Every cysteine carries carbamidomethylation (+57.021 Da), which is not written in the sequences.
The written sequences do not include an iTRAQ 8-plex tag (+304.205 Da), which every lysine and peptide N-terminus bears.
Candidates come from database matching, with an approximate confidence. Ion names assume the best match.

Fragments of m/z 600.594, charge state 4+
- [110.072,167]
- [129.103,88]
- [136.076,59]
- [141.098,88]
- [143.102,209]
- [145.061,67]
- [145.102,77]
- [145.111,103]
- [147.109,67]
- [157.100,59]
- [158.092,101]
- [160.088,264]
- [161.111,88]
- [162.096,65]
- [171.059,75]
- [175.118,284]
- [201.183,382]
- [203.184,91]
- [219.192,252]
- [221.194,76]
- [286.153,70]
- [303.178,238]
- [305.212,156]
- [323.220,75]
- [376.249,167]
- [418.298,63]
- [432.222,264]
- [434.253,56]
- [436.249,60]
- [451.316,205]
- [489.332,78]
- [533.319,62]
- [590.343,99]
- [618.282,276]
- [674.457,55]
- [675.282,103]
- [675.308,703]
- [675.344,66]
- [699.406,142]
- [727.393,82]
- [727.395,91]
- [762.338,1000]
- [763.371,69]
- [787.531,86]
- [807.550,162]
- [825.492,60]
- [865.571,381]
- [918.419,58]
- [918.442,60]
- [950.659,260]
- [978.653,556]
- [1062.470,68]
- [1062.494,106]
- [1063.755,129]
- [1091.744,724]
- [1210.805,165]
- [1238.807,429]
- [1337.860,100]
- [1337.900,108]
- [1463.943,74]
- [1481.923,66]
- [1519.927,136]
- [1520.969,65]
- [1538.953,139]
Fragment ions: int. GS (145.061); y1-NH3 (158.092); y1 (175.118); y3-NH3 (286.153); y3 (303.178); intact tag (305.212); b1 (376.249); y4 (432.222); y6 (618.282); y7 (675.308); y8 (762.338); b3 (865.571); y10 (918.419); a4 (950.659); b4 (978.653); y12 (1062.470); b5 (1091.744); a6 (1210.805); b6 (1238.807); b7 (1337.860); b9 (1481.923); b10 (1538.953)
ID: AKGILFVGSGVSGGEEGAR - 99%
Monoisotopic mass: 2398.3430 Da
Matched intensity: 58%
Bond coverage: 14 of 18
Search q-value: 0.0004
Organism: Mus musculus

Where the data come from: The origin of the sample is Mus musculus. The sample: material: cultured fibroblast cells; time: 24 h treatment; medium: DMEM with 10% fetal bovine serum; mixed in run: normal NIH-3T3 and Ras-transformed NIH-3T3 cells treated with vehicle (DMSO), geldanamycin, PU-H71 or pochoxime A. Protease: trypsin. For these measurements the instrument was TripleTOF 5600.